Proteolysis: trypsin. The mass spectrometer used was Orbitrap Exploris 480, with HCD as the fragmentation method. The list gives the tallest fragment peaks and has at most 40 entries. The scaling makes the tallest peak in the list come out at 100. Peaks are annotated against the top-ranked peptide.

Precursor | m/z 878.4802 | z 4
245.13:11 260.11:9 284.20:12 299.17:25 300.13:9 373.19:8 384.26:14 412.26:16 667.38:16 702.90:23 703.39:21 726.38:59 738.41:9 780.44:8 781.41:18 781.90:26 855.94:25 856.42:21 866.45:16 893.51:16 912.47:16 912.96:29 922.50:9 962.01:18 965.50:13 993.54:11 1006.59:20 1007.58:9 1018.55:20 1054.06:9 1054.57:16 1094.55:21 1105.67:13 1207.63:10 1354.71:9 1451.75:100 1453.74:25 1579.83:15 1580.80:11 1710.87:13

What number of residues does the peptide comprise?
A total of 33 residues.

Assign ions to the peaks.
{"y7": 866.45, "y8 +V": 965.50, "y9 +E": 1094.55, "y10 +L": 1207.63, "y11 +F": 1354.71, "y12 +P": 1451.75, "y12^2": 726.38, "y13 +Q": 1579.83, "y14 +M": 1710.87, "y14^2": 855.94, "y15^2 +I": 912.47, "y16^2 +V": 962.01, "y17^2 +L": 1018.55, "y18^2 +A": 1054.06, "b4": 299.17, "b5 +I": 412.26, "b9": 780.44, "b10 +L": 893.51, "b11 +L": 1006.59, "b12 +V": 1105.67, "y13-H2O^2": 781.41, "y13-NH3^2": 781.90, "a5": 384.26, "internal PF": 245.13, "internal MQ": 260.11, "internal ALV": 284.20, "internal NNA": 300.13, "internal IMQ": 373.19}

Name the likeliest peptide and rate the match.
ALGGIGPVDLLVNNAALVIMQPFLEVTKEAFDR
Confidence in the match: confident
Other candidates: -

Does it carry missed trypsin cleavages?
No cut occurred after K28, so the count is 1.

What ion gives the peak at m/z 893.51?
The ion at m/z 893.51 is b10, corresponding to the first 10 residues (ALGGIGPVDL), charge 1+.

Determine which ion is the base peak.
That's y12 at m/z 1451.75, in other words the last 12 residues (PFLEVTKEAFDR), charge 1+.